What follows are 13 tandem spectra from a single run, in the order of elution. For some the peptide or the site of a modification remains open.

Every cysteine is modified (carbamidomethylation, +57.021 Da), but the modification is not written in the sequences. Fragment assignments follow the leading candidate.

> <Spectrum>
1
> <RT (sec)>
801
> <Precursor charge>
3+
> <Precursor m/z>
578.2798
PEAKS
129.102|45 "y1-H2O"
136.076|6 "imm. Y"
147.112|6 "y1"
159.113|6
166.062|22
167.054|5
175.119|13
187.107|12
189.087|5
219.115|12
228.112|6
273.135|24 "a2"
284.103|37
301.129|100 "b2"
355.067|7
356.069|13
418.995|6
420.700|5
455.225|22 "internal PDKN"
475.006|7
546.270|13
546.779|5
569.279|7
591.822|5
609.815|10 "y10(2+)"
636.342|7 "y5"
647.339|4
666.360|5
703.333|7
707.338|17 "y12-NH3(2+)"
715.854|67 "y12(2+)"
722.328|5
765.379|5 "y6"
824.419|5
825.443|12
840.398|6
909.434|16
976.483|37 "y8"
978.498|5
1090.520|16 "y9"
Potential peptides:
#1 YHPDKNPNEGERFK with an M+2 precursor | 99%
Intensity explained: 59%

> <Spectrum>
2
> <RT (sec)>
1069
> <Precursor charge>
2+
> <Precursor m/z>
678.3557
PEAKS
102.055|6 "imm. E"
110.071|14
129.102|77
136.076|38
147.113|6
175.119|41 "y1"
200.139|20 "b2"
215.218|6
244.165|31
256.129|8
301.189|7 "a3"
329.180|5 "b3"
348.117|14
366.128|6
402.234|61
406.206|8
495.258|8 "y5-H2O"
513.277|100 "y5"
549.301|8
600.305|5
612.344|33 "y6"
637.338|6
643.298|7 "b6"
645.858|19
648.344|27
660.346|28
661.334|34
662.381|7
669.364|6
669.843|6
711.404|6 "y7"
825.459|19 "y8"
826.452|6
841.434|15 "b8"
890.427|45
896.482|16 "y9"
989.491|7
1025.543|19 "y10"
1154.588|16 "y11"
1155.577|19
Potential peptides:
#1 AKEEANVVPPGSR with an M+2 precursor | 90%
Intensity explained: 39%

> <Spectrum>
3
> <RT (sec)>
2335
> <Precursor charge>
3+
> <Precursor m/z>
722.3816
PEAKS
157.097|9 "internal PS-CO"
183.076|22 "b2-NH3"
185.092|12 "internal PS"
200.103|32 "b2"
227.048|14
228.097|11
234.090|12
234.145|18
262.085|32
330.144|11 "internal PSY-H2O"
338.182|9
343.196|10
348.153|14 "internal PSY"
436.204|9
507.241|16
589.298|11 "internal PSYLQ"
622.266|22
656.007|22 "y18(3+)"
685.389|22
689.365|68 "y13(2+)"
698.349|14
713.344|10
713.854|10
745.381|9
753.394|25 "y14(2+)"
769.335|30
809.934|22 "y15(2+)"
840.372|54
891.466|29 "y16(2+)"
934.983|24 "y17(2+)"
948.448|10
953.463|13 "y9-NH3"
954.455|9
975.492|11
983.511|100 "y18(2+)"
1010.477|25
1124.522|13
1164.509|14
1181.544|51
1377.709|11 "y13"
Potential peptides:
#1 AQPSYLQPGRPQQLGENGPK | 90%
Intensity explained: 49%

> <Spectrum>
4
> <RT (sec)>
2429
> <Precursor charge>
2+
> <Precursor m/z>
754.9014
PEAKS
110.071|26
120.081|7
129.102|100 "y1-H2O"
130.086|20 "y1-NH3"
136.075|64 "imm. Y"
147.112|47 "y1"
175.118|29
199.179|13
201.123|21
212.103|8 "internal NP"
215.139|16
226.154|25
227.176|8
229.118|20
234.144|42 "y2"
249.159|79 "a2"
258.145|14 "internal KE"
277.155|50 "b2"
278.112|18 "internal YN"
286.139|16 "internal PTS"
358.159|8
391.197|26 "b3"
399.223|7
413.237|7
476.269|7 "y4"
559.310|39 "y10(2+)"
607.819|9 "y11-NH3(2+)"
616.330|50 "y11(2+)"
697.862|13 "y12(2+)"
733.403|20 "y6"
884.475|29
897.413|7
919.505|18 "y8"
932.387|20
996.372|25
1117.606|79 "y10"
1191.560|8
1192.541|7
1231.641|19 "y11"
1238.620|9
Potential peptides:
#1 LYNPTSVKELESK with an M+1 precursor | 99%
Intensity explained: 72%

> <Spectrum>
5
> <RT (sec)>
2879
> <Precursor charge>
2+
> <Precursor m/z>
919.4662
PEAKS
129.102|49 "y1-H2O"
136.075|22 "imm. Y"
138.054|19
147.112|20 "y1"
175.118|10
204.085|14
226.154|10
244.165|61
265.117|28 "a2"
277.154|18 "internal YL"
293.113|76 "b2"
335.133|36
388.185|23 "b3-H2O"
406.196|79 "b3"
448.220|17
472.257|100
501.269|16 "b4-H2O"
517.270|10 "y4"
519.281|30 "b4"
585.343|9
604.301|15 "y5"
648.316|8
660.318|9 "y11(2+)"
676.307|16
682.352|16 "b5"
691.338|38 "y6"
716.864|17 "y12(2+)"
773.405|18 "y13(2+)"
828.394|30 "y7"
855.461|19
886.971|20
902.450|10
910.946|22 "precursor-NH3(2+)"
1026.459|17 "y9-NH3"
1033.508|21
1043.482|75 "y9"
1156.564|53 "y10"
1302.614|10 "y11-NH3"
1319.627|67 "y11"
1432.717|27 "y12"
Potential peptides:
#1 EYLLYLSQHSSNQQK | 90%
Intensity explained: 68%

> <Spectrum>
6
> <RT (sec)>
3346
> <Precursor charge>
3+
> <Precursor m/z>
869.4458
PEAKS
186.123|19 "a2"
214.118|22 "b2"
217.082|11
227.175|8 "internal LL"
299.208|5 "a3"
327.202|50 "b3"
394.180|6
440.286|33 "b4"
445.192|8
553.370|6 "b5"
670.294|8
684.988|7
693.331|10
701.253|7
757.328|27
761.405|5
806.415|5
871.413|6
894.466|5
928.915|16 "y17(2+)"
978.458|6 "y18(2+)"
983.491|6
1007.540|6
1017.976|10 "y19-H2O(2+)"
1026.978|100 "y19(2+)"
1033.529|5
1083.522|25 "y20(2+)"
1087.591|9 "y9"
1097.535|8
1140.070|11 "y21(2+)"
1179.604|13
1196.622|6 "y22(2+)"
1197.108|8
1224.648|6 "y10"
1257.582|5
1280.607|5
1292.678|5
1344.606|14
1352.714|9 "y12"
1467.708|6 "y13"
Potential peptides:
#1 NVLLLPVGCGDDGAHSQNEKLNVR with an M+1 precursor | 90%
Intensity explained: 66%

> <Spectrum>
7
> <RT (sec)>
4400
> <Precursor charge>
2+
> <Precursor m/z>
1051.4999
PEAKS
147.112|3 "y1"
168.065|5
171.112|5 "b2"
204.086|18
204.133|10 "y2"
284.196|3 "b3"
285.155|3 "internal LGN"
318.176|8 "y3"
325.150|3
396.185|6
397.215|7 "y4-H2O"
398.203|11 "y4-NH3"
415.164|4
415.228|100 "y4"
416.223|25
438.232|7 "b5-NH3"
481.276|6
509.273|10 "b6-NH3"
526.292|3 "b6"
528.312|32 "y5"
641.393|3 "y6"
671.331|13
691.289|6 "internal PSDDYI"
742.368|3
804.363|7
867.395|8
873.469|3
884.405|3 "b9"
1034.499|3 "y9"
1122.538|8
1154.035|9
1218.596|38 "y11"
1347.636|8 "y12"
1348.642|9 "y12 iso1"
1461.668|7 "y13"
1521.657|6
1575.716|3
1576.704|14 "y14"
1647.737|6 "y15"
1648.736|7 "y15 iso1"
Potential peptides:
#1 GLLGNAN[+0.9840]NEPSDDYILPNGK | 95%
Intensity explained: 71%

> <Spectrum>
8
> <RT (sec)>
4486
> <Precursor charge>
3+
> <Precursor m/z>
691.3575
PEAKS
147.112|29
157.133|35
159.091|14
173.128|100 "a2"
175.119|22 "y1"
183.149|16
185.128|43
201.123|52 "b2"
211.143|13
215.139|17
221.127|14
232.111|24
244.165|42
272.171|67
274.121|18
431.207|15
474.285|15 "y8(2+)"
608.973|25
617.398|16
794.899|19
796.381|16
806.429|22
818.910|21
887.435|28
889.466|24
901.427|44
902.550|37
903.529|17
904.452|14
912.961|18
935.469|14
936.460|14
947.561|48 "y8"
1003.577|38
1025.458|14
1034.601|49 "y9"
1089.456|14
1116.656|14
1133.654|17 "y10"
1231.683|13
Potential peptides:
#1 VTTDCVN[+0.9840]FVSPFSLTVKR with an M+1 precursor | 50%
#2 VTTDCVNFVSPFSLTVKR with an M+2 precursor | 30%
A deamidated peptide is hard to tell from a heavier isotope of the unmodified one.

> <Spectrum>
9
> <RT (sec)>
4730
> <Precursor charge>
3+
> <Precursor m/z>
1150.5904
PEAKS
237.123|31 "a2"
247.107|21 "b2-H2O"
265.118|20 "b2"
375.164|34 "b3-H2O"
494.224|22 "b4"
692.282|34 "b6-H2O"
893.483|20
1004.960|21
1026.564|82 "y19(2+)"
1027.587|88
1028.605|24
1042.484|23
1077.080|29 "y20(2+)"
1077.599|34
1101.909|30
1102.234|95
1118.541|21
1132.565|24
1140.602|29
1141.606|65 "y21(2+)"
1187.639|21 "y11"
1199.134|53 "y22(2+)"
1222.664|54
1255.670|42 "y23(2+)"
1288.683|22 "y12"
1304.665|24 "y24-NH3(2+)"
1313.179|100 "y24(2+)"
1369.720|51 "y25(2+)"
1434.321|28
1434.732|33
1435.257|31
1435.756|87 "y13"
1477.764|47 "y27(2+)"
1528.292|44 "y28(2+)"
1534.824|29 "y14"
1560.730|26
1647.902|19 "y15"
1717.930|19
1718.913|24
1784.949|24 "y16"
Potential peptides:
#1 YTQTSEIDLDETPGIHLVFTCPAGKTELLAK with an M+2 precursor | 99%
Intensity explained: 59%

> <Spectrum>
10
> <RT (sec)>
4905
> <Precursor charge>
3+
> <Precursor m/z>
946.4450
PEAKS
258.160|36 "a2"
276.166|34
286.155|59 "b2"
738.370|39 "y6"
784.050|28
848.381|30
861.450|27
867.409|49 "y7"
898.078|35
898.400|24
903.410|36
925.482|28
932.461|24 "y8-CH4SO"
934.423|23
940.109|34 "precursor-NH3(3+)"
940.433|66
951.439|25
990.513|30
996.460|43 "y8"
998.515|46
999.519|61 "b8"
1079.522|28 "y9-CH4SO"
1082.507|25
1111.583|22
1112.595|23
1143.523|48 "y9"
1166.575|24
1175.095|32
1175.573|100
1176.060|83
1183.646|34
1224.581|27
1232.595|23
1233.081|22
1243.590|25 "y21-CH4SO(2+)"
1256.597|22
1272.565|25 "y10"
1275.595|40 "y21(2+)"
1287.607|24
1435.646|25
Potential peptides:
#1 VWTEQELLDKSAYEFEETETM[+15.9949]LK with an M+2 precursor | 90%
Intensity explained: 36%

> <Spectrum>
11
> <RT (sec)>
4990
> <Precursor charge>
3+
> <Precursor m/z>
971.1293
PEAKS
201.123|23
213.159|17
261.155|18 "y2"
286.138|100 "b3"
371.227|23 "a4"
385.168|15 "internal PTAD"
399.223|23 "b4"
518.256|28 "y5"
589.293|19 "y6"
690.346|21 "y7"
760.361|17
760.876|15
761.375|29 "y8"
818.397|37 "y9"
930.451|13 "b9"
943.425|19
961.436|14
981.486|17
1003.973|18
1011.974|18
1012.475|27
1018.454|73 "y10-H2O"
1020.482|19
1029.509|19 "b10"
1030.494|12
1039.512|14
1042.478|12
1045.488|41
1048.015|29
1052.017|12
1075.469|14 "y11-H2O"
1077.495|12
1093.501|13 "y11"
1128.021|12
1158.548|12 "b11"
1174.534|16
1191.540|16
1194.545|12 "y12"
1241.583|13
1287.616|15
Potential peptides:
#1 AVDLPTADFVENSVATSTGW[+31.9898]GATAGAENK | 40%

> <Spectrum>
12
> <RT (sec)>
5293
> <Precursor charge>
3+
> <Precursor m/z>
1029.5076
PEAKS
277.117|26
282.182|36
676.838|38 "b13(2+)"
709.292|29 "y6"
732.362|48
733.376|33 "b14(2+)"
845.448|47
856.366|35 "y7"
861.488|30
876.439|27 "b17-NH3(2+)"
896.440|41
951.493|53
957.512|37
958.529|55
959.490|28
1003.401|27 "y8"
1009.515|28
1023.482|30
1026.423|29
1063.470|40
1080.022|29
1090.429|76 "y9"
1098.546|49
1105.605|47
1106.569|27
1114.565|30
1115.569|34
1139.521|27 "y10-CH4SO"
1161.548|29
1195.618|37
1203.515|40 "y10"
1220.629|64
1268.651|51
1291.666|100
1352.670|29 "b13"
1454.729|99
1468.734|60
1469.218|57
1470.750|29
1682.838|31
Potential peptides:
#1 KVTPEDAPQISDAIMTALLSM[+15.9949]FNSNSCK with an M+2 precursor | 90%
Intensity explained: 22%

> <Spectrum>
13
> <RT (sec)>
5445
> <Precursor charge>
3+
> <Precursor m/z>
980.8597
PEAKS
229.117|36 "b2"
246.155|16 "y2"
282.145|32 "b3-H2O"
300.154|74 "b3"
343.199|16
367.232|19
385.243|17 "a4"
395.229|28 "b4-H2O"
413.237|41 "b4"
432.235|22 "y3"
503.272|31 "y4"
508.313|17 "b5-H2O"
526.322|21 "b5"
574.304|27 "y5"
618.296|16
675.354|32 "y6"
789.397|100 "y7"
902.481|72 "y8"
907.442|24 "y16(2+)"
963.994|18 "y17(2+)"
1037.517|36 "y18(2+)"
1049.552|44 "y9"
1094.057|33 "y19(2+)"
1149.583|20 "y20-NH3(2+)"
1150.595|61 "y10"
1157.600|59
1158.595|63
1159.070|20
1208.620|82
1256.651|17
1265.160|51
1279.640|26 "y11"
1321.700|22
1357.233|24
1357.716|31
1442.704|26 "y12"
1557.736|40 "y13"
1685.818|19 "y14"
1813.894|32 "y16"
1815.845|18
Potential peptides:
#1 EVALLVQIFLGAKDYETFLNTAAWAR with an M+1 precursor | 65%
#2 EVALLVQ[+0.9840]IFLGAKDYETFLNTAAWAR | 35%
A deamidated peptide is hard to tell from a heavier isotope of the unmodified one.

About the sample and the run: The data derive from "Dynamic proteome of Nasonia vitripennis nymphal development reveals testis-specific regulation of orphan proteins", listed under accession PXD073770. The specimen is from Nasonia vitripennis. Peptides were generated by digestion with trypsin. Spectra from Q Exactive HF.